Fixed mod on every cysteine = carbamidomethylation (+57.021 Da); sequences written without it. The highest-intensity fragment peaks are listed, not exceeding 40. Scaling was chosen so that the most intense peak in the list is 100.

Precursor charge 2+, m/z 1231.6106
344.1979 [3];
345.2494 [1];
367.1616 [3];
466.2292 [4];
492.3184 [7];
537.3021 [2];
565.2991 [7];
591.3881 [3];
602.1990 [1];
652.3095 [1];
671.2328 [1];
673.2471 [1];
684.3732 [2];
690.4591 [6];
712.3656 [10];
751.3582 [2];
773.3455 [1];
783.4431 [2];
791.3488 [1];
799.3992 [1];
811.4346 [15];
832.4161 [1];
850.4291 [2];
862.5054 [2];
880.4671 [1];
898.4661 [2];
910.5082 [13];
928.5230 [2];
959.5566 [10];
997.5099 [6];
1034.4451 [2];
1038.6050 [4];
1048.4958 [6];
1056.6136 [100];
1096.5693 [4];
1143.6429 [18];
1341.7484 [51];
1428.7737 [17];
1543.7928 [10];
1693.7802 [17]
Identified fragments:
345.2494,y3
492.3184,y4
591.3881,y5
690.4591,y6
862.5054,y8
959.5566,y9
1056.6136,y10
1143.6429,y11
1341.7484,y13
1428.7737,y14
1543.7928,y15
1034.4451,b10
1038.6050,y10-H2O
344.1979,b3-H2O
773.3455,b8-H2O
367.1616,PPGD internal
466.2292,PPGDV internal
565.2991,PPGDVV internal
Ranked matches:
1. ITFAGEGDQDSPTSPPGDVVFVVK (99%)
Modified residues: none | Formula: C110H168N26O38 | Precursor error: +2.2 ppm | Share of listed intensity explained: 72% | Cleavages seen: 11 of 23 | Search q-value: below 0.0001 | Observed mass: 2461.207 Da

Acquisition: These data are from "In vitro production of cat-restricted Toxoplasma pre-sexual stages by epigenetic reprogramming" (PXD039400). Species listed for the study: Homo sapiens and Toxoplasma gondii RH. Conditions of this sample: strain: RH AP2XII-1 mAID / AP2XI-2 mAID; material: infected human foreskin fibroblast cells; genotype: AP2XII-1 and AP2XI-2 conditional double knockdown (auxin-inducible degron); treatment: indole-3-acetic acid (AP2 depletion); time: 48 h; medium: DMEM with 10% fetal bovine serum. The proteins had been digested by trypsin. Instrument of acquisition: Q Exactive HF.